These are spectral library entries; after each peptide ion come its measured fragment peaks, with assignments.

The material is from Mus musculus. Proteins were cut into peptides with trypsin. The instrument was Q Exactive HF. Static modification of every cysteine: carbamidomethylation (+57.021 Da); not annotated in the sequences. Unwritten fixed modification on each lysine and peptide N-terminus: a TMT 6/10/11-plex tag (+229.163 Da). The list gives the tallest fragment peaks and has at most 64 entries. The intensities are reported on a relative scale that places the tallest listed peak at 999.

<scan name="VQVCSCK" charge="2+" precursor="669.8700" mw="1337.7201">
<moz>1184.61 1183.63 1182.67 1181.61 1180.66 1179.66 1166.58 1109.57 1010.50 1005.67 993.47 981.48 882.44 803.43 783.37 777.45 775.44 760.43 759.43 716.40 688.40 667.39 638.37 637.87 632.38 631.37 623.34 578.36 577.36 576.36 560.33 559.33 556.37 536.31 532.34 528.37 505.32 503.34 457.30 430.29 429.30 404.30 402.29 376.28 345.22 345.20 330.27 329.24 317.20 313.24 301.24 289.21 273.21 230.17 229.17 188.16 186.15 176.16 175.16 175.12 173.15 143.08 133.04 110.07</moz>
<I>77 75 59 103 59 43 15 14 69 62 30 17 55 13 111 29 12 47 30 41 14 13 29 13 53 25 99 37 32 13 86 40 66 46 16 45 13 28 249 28 37 14 26 162 15 26 12 146 93 15 168 40 36 999 34 89 70 64 16 48 70 14 28 30</I>
<assignment>"" "" "" "" "" "" "" "" "y6" "" "y6-NH3" "" "y5" "b5" "y4" "" "a5" "" "" "b4" "a4" "" "" "" "" "" "y3" "" "" "" "" "" "b3" "y2" "" "a3" "" "" "b2" "" "a2" "" "" "y1" "" "" "" "b1" "" "" "a1" "" "" "tag ion" "" "" "" "" "" "" "" "" "Imm-C(cam)" ""</assignment>
</scan>
Chance of being right: 99%

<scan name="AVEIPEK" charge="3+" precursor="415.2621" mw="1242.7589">
<moz>642.41 602.37 576.36 529.32 528.32 515.31 508.10 505.32 501.32 501.29 498.79 487.31 466.81 400.28 387.26 376.28 372.28 360.17 359.21 354.73 349.23 344.98 343.26 334.66 326.97 301.69 301.21 301.19 287.19 273.21 258.17 251.07 230.17 229.17 225.20 215.70 215.69 213.01 199.11 197.13 186.64 176.16 175.12 171.11 162.09 143.65 143.12 114.09 112.11 102.06</moz>
<I>31 321 26 999 75 28 21 553 332 33 21 116 23 559 36 554 196 18 23 20 21 426 19 19 19 119 469 34 25 116 22 24 517 24 41 28 22 19 115 24 21 27 23 33 19 22 120 24 69 100</I>
<assignment>"b4" "y3" "" "b3" "" "" "" "y2" "a3" "" "" "y2-H2O" "" "b2" "" "y1" "a2" "" "" "" "y4-H2O^2+" "" "" "" "" "y3^2+" "b1" "" "" "a1" "" "" "tag ion" "" "" "" "" "" "" "" "" "" "" "" "" "" "" "" "" "Imm-E"</assignment>
</scan>
Chance of being right: 95%